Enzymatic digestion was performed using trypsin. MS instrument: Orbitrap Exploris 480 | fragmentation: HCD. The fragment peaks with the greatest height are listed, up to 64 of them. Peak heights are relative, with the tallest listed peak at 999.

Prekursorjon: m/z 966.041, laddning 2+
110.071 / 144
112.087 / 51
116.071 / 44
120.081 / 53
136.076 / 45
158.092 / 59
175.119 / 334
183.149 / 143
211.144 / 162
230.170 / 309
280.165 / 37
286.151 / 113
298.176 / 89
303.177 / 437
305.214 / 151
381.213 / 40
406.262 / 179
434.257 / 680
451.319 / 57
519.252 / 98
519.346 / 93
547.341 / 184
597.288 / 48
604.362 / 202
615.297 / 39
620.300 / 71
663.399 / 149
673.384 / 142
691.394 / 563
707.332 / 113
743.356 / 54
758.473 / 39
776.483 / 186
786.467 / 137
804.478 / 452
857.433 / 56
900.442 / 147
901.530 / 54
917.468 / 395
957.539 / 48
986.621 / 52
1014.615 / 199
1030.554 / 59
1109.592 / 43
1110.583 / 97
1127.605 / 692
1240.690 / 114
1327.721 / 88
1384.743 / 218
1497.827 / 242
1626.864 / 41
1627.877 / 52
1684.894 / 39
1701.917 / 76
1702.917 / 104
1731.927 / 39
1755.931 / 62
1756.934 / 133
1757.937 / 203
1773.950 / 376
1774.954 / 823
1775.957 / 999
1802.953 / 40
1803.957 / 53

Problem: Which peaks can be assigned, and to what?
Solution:
m/z 175.119: y(1)
m/z 303.177: y(2)
m/z 519.252: y(4)
m/z 620.300: y(5)
m/z 707.332: y(6)
m/z 917.468: y(8)
m/z 1030.554: y(9)
m/z 1127.605: y(10)
m/z 1240.690: y(11)
m/z 1327.721: y(12)
m/z 1384.743: y(13)
m/z 1497.827: y(14)
m/z 434.257: b(1)
m/z 547.341: b(2)
m/z 604.362: b(3)
m/z 691.394: b(4)
m/z 804.478: b(5)
m/z 901.530: b(6)
m/z 1014.615: b(7)
m/z 158.092: y(1)-NH3
m/z 286.151: y(2)-NH3
m/z 900.442: y(8)-NH3
m/z 1109.592: y(10)-H2O
m/z 1110.583: y(10)-NH3
m/z 673.384: b(4)-H2O
m/z 786.467: b(5)-H2O
m/z 406.262: a(1)
m/z 519.346: a(2)
m/z 663.399: a(4)
m/z 776.483: a(5)
m/z 986.621: a(7)
m/z 183.149: internal-LP-CO
m/z 211.144: internal-LP
m/z 280.165: internal-SLP-H2O
m/z 298.176: internal-SLP
m/z 615.297: internal-PLSTSE
m/z 112.087: immonium R-NH3
m/z 305.214: tag ion

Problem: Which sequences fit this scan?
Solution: [+304.2071]-ELGSLPLPLSTSEQR
Match confidence: near certain, 99%
Runners-up: n/a

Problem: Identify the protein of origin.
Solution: Syntaxin-12 (STX12, Q86Y82), residues 83 to 97.

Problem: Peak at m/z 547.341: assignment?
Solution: Identity of m/z 547.341: b(2) - the first 2 residues (EL), charge 1+.

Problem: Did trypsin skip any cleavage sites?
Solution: None.